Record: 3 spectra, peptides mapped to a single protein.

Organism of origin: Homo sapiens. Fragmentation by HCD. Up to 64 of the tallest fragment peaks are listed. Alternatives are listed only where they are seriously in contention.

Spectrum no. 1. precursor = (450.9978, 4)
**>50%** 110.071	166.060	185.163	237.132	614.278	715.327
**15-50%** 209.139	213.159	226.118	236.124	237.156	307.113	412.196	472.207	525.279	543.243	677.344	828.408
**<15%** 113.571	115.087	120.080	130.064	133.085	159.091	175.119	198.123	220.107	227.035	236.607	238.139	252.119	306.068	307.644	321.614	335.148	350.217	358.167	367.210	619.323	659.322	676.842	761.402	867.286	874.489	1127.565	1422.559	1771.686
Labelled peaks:
| m/z | ion |
|---|---|
| 715.327 | y6 |
| 110.071 | H immonium |
| 185.163 | a2 |
| 237.132 | internal VH |
| 614.278 | y5 |
| 828.408 | y7 |
| 226.118 | internal PQ |
| 472.207 | y3 |
| 543.243 | y4 |
| 209.139 | internal VH-CO |
| 412.196 | internal PQW |
| 213.159 | b2 |
| 525.279 | internal PQWL |
| 159.091 | W immonium |
| 236.607 | y3++ |
| 358.167 | y6++ |
| 335.148 | y2 |
| 350.217 | internal LVH |
| 175.119 | y1 |
| 676.842 | y11++ |
| 1127.565 | y9 |
| 307.644 | y5++ |
| 198.123 | internal PQ-CO |
Candidates, best first:
1) VLVHPQWLLTAAHC[+57.0215]R - near certain

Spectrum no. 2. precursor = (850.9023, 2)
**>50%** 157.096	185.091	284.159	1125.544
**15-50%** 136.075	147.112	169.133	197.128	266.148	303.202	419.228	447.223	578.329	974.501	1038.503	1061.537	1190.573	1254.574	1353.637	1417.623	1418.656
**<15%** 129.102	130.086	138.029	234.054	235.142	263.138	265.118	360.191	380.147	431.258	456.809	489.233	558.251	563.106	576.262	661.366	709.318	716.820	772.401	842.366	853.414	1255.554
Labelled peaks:
| m/z | ion |
|---|---|
| 284.159 | b3 |
| 185.091 | b2 |
| 1125.544 | y10 |
| 157.096 | a2 |
| 1417.623 | y12 |
| 1254.574 | y11 |
| 1061.537 | y10-CH4SO |
| 266.148 | b3-H2O |
| 303.202 | y3 |
| 419.228 | a4 |
| 1038.503 | y9 |
| 1190.573 | y11-CH4SO |
| 447.223 | b4 |
| 169.133 | internal PV-CO |
| 1353.637 | y12-CH4SO |
| 974.501 | y9-CH4SO |
| 147.112 | y1 |
| 136.075 | Y immonium |
| 578.329 | y5 |
| 197.128 | internal PV |
| 576.262 | b5 |
| 235.142 | internal VY-CO |
| 360.191 | internal PVY |
| 853.414 | y7 |
| 661.366 | y6-CH4SO |
| 129.102 | y1-H2O |
| 489.233 | internal PVYE |
| 709.318 | y12++ |
| 431.258 | y4 |
| 263.138 | internal VY |
| 558.251 | b5-H2O |
| 130.086 | y1-NH3 |
Candidates, best first:
1) SPVYESGQQM[+15.9949]FQGVK - near certain

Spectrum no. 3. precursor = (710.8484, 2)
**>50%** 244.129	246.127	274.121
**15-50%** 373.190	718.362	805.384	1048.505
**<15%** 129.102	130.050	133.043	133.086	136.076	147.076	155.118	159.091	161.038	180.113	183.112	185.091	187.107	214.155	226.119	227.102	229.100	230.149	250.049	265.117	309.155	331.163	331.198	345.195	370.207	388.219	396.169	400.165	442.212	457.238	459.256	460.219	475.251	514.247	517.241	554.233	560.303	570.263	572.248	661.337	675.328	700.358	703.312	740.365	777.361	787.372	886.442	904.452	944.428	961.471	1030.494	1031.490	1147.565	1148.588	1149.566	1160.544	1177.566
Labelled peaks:
| m/z | ion |
|---|---|
| 246.127 | a2 |
| 274.121 | b2 |
| 244.129 | y2 |
| 373.190 | b3 |
| 1048.505 | y10 |
| 331.163 | y3 |
| 147.076 | y1 |
| 904.452 | y8 |
| 1147.565 | y11 |
| 1177.566 | b11 |
| 961.471 | y9 |
| 133.043 | a1 |
| 459.256 | y4 |
| 230.149 | internal TK |
| 345.195 | a3 |
| 700.358 | y7-H2O |
| 560.303 | y5 |
| 388.219 | internal GTTK |
| 159.091 | W immonium |
| 227.102 | y2-NH3 |
| 442.212 | b4-H2O |
| 130.050 | y1-NH3 |
| 185.091 | internal SP |
| 460.219 | b4 |
| 1030.494 | y10-H2O |
| 187.107 | internal VS |
| 886.442 | y8-H2O |
| 1149.566 | a11 |
| 226.119 | y2-H2O |
| 517.241 | b5 |
| 1160.544 | b11-NH3 |
| 331.198 | internal TTK |
| 944.428 | b9-H2O |
Candidates, best first:
1) C[+57.0215]LVSGWGTTKSPQ - near certain

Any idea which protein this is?
Kallikrein-5 (KLK5, Q9Y337).

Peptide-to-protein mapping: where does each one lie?
VLVHPQWLLTAAHCR (96-110), SPVYESGQQMFQGVK (124-138), CLVSGWGTTKSPQ (185-197).

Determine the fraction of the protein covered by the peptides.
covered=43; length=293 residues; coverage=15%